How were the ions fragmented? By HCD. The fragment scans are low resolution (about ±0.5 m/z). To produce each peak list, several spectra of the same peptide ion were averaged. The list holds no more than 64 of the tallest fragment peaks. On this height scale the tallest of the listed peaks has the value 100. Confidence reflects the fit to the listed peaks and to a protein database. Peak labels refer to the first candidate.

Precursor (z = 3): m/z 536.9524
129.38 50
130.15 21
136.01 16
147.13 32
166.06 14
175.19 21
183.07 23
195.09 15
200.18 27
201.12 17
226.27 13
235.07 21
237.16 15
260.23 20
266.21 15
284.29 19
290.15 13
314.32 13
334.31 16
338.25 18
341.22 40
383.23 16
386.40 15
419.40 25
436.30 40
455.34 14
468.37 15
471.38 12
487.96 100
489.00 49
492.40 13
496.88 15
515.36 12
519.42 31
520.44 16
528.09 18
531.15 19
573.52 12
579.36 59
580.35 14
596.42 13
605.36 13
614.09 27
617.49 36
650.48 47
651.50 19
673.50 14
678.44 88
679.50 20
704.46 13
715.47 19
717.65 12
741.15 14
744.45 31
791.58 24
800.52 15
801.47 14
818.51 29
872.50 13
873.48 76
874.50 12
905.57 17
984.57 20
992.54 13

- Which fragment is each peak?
  487.96 b(8)-H2O^2, 678.44 b(5), 579.36 b(4), 650.48 a(5), 617.49 y(5), 147.13 y(1), 818.51 y(7), 614.09 b(10)^2, 419.40 b(3), 791.58 b(6), 679.50 b(5) iso1, 531.15 precursor-H2O^3, 284.29 y(2), 905.57 b(7), 383.23 y(3), 520.44 y(4), 266.21 y(2)-H2O, 496.88 b(8)^2, 580.35 b(4) iso1, 992.54 b(8), 704.46 y(6)

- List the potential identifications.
  RVYC(cam)VLNSPHVHK
Chance of being right: 0.99

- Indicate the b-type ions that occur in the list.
  b3, b4, b5, b6, b7, b8 and b10.

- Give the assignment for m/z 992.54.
  The identity of the m/z 992.54 peak is b(8): the first 8 residues (RVYCVLNS), charge 1+.

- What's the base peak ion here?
  Peak at m/z 487.96, assigned b(8)-H2O^2: the first 8 residues (RVYCVLNS), charge 2+ after loss of water.